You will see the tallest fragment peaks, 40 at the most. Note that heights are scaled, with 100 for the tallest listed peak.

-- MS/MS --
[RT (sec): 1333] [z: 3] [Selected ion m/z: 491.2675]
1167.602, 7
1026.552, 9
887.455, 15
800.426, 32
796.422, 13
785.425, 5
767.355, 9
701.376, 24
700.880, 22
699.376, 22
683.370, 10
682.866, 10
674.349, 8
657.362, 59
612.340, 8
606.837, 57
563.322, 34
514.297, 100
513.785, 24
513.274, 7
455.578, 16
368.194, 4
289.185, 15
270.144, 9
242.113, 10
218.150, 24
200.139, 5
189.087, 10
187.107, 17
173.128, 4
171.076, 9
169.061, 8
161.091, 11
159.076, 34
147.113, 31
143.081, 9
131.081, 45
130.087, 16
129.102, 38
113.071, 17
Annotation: 147.113 = y1 +K | 218.150 = y2 +A | 289.185 = y3 +A | 514.297 = y5 +PQ | 785.425 = y7 +RD | 513.785 = y9^2+ +QI | 563.322 = y10^2+ +V | 606.837 = y11^2+ +S | 657.362 = y12^2+ +T | 700.880 = y13^2+ +S | 159.076 = b2 +AS | 129.102 = y1-H2O | 130.087 = y1-NH3 | 200.139 = y2-H2O | 242.113 = b3-H2O | 131.081 = a2 | 143.081 = internal AA | 161.091 = internal ST-CO | 171.076 = internal ST-H2O | 187.107 = internal SV | 189.087 = internal ST | 368.194 = internal PQAA | 513.274 = internal QIRD | 701.376 = y13^2+ isotope
Shortlist:
1. ASTSVQIRDPQAAK: firm
PTMs: none
Formula: C61H106N20O22
Cleavages seen: 10 of 13
Order taken from the database: Q6-I7, R8-D9, P10-Q11

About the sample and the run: The sample analysed here came from Nasonia vitripennis. The protease used was trypsin. MS/MS acquired on Q Exactive HF.